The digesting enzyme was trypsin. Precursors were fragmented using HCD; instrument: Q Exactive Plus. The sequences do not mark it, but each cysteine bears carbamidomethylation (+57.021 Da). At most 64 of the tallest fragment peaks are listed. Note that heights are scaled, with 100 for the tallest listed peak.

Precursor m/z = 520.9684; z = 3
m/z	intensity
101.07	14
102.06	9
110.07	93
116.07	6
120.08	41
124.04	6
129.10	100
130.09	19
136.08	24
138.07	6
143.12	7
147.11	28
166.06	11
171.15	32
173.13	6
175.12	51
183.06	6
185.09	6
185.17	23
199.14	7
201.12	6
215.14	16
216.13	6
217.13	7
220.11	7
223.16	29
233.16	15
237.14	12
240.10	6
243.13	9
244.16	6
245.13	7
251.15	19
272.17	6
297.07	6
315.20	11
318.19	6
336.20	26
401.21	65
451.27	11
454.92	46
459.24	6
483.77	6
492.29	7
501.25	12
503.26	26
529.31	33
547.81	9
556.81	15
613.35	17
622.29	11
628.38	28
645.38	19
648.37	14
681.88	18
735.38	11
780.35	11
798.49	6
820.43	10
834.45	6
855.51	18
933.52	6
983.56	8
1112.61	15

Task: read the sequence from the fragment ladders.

With a charge of 3+, the precursor at m/z 520.9684 amounts to 1559.883 Da as a neutral molecule.

With water plus a proton (19.018) as the starting point, the y ladder from the C-terminus reads:
y1 175.12: +156.10 = R
y3 401.21: +226.09 = possibly E + P (order not shown)
y4 529.31: +128.10 = K
y5 628.38: +99.07 = V
y7 798.49: +170.11 = possibly A + V, or G + L/I (order not shown)
y8 855.51: +57.02 = G
y9 983.56: +128.05 = Q
y10 1112.61: +129.05 = E
Subtracting the last y ion from MH+: 448.28 = an unread stretch

We read the b series from the N-terminus, starting from a proton (1.007):
b2 199.14: +198.13 = perhaps V + V
b3 336.20: +137.06 = H
b 820.43: +484.23 = an unread stretch
b 933.52: +113.09 = L/I

Between the cleavages of b 336.20 and y 1112.61, by the precursor mass: 113.09 = L/I
Between the cleavages of b 820.43 and y 798.49, by the precursor mass: 57.02 = G

Result: (198.13 Da)HLEQGGLVK(226.09 Da)R, incomplete where a mass is shown. L = Leu or Ile.

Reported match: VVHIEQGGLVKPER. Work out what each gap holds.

198.13: VV, 198.137 by calculation
226.09: PE, 226.095 by calculation
Total: 1559.878 Da calculated, 1559.883 Da from the precursor.

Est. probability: 0.99
Marked peaks: {"101.07": "Imm-Q", "102.06": "Imm-E", "110.07": "Imm-H", "171.15": "a2+", "175.12": "y1+", "199.14": "b2+", "215.14": "internal IE-CO", "223.16": "internal HI-CO", "237.14": "internal VH", "243.13": "internal IE", "251.15": "internal HI", "318.19": "b3-H2O+", "336.20": "b3+", "401.21": "y3+", "454.92": "y12+++", "483.77": "y9-NH3++", "492.29": "y9++", "529.31": "y4+", "547.81": "y10-H2O++", "556.81": "y10++", "613.35": "y11++", "628.38": "y5+", "681.88": "y12++", "798.49": "y7+", "820.43": "b8+", "855.51": "y8+", "933.52": "b9+", "983.56": "y9+", "1112.61": "y10+"}